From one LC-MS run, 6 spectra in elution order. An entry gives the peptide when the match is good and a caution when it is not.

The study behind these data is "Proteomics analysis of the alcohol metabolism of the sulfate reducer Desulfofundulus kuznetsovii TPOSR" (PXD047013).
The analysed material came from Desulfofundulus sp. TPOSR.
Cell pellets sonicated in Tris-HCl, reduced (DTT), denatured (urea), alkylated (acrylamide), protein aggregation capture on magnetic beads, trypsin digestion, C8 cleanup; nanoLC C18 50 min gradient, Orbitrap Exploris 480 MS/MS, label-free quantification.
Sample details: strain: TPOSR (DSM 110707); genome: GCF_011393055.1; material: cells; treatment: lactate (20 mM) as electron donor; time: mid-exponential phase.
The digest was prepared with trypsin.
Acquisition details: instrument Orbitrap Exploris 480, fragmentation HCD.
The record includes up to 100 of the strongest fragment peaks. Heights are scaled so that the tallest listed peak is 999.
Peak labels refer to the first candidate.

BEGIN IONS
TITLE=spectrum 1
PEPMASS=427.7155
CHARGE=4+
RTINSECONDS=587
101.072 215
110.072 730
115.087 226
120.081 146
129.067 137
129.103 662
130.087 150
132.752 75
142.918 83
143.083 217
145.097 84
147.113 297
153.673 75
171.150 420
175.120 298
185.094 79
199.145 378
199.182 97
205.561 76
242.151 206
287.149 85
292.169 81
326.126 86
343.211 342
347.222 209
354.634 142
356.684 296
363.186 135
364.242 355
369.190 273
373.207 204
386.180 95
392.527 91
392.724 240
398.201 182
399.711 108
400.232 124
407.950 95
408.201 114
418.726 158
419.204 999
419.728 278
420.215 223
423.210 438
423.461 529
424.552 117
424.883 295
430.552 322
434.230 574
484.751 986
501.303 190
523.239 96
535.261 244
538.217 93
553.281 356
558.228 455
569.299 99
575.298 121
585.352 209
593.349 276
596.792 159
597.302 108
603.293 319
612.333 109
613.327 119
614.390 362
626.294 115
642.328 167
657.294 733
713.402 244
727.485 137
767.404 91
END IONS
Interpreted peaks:
175.120  y1 +R
343.211  y3 +AP
642.328  y6 +PSD
434.230  y8++ +S(-h2o)R
484.751  y9++ +T
553.281  y10++ +H
369.190  y10+++
596.792  y11++ +S
398.201  y11+++
430.552  y12+++ +P
419.204  b3 +FRD
603.293  b5 +PS
287.149  b2-NH3
575.298  a5
423.210  prec-H2O++++
423.461  prec-NH3++++
110.072  imm(H)
120.081  imm(F)
Best hit: FRDPSHTS(-h2o)RPSDAPR
How sure: 0.70
Next best: FRDPSHT(-h2o)SRPSDAPR (confidence 0.05)
Positional isomers that this scan does not fully resolve.

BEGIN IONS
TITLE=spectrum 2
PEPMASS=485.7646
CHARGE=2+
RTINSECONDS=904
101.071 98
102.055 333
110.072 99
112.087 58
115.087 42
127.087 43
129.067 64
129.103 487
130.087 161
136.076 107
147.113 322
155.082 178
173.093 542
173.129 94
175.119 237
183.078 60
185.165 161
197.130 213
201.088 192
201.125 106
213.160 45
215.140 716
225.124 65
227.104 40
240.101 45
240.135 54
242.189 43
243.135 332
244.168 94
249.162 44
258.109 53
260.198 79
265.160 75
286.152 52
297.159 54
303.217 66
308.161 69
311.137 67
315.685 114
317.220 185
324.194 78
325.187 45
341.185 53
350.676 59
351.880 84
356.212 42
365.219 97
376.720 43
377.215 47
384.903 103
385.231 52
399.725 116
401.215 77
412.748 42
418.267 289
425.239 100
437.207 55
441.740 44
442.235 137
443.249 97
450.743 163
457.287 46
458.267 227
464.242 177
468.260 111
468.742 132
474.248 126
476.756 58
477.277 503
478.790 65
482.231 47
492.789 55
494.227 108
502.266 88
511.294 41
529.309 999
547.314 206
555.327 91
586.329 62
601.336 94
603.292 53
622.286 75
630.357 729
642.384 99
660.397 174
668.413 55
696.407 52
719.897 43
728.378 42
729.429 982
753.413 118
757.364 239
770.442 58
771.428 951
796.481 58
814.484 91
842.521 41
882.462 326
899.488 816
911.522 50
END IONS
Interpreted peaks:
147.113  y1 +K
260.198  y2 +L
317.220  y3 +G
418.267  y4 +T
547.314  y5 +E
660.397  y6 +L
899.488  y8 +E(-h2o)Q
183.078  b2 +AE(-h2o)
311.137  b3 +Q
129.103  y1-H2O
130.087  y1-NH3
242.189  y2-H2O
201.125  y4-NH3++
642.384  y6-H2O
770.442  y7-H2O
771.428  y7-NH3
882.462  y8-NH3
155.082  a2
476.756  prec-H2O++
101.071  imm(Q)
102.055  imm(E)
Best hit: AE(-h2o)QLETGLK
How sure: 0.60
Next best: AEQLE(-h2o)TGLK (confidence 0.25)
Positional isomers that this scan does not fully resolve.

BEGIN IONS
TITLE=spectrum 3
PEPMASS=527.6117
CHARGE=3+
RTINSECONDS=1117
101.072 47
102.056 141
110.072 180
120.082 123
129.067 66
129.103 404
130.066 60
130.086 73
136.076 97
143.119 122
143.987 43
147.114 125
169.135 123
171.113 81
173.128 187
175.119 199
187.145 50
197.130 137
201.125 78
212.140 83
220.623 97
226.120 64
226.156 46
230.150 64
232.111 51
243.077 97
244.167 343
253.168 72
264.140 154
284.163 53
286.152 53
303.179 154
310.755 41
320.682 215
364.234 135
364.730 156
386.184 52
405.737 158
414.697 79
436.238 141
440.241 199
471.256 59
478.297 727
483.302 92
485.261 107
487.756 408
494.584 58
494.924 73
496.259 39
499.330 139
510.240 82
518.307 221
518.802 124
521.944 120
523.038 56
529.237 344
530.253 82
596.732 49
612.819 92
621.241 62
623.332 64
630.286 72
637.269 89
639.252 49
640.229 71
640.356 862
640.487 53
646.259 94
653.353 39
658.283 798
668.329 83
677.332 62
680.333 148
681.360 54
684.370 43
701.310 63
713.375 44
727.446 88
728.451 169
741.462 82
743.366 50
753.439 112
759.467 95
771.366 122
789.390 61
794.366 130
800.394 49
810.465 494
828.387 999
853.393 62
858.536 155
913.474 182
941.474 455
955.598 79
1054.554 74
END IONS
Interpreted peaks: none
Best hit: no reliable match

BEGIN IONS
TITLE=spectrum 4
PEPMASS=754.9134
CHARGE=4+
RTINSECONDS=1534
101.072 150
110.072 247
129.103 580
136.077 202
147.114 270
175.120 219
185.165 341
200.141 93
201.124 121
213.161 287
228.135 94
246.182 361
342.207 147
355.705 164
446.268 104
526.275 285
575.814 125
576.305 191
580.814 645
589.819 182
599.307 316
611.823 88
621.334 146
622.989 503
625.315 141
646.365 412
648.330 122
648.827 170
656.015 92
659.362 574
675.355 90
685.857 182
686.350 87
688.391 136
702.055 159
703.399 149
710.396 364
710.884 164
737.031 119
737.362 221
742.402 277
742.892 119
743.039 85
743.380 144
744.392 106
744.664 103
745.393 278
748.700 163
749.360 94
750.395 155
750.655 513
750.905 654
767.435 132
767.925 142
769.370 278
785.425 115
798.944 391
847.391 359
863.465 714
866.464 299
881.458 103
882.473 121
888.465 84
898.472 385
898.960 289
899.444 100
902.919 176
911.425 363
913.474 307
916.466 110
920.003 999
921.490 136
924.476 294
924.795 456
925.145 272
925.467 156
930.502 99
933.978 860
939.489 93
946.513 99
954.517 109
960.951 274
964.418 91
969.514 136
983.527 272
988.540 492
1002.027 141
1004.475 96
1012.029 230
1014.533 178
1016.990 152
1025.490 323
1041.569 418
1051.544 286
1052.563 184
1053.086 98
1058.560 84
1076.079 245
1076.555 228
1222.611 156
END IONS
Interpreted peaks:
175.120  y1 +R
446.268  y4 +TVA
621.334  y11++
685.857  y12++ +E
742.402  y13++ +I
798.944  y14++ +L
863.465  y15++ +E
920.003  y16++ +L
988.540  y17++ +H
659.362  y17+++
930.502  y24+++
228.135  b2 +QV
899.444  b8
1041.569  b9 +K(me)
589.819  b10++ +H
646.365  b11++ +L
710.884  b12++ +E
767.435  b13++ +L
888.465  b15++ +IE
924.476  b24+++
686.350  y6-H2O
881.458  b8-H2O
580.814  b10-H2O++
101.072  a1
200.141  a2
750.395  prec-H2O++++
750.655  prec-NH3++++
110.072  imm(H)
750.905  prec-NH3++++ isotope
Best hit: QVGE(me)ETIQK(me)HLELIENPAVREETVAR
How sure: 0.15
Next best: QVGEE(me)TIQK(me)HLELIENPAVREETVAR (confidence 0.15); QVGE(me)E(me)TIQKHLELIENPAVREETVAR (confidence 0.10)
Positional isomers that this scan does not fully resolve.

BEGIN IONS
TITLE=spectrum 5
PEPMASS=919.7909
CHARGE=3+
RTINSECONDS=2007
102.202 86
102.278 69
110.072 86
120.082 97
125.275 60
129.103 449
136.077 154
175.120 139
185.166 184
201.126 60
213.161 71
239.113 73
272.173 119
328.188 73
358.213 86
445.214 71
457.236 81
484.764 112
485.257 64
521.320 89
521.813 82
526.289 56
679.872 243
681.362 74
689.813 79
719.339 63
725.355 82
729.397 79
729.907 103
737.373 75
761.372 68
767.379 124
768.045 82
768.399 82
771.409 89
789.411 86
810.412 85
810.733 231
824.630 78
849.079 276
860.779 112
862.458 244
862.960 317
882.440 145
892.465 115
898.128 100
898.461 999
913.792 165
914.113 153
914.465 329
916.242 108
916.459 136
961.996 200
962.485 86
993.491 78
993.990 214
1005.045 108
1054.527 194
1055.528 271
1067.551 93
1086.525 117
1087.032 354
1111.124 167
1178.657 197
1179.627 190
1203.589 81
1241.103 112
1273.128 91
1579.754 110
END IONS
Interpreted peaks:
175.120  y1 +R
521.320  y9++
679.872  y12++ +AMD
737.373  y13++ +D
862.458  y15++ +HL
993.491  y17++ +M(ox)D
1086.525  y18++ +W
213.161  b2 +IV
328.188  b3 +D
457.236  b4 +E
771.409  b6 +KW
1054.527  y18-CH4SO++
185.166  a2
898.128  prec-CH4SO+++
913.792  prec-NH3+++
110.072  imm(H)
862.960  y15++ isotope
898.461  prec-CH4SO+++ isotope
993.990  y17++ isotope
1087.032  y18++ isotope
Best hit: IVDEKWM(ox)DHLDAMDQLREGIGLR selected as M+1
How sure: 0.90
Next best: none found
Modified residues: oxidation on M7; Elemental formula: C118H190N34O38S2; Explained intensity: 39%; Order taken from the database: I1-V2, M7-D8, H9-L10, A12-D14, Q15-L22

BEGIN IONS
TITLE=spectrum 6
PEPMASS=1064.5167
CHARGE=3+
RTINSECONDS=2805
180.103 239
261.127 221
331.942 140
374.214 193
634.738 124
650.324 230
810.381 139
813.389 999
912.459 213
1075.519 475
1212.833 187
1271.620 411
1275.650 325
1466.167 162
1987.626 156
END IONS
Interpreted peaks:
813.389  y6
912.459  y7 +V
1075.519  y8 +Y
1275.650  y10 +SI
261.127  b2 +LM(ox)
374.214  b3 +L
650.324  b5 +FE
Best hit: LM(ox)LFEPEDPDKKPDLMSIYVPEWPER selected as M+1
How sure: 0.90
Next best: none found
Modified residues: oxidation on M2; Elemental formula: C146H220N32O44S2; Explained intensity: 63%; Protein match: phosphoenolpyruvate carboxykinase (ATP) (SAMN02745219_01648, A0A1M6G6F9); Order taken from the database: L1-M2, F4-E5, P6-M16, S17-I18, P21-R26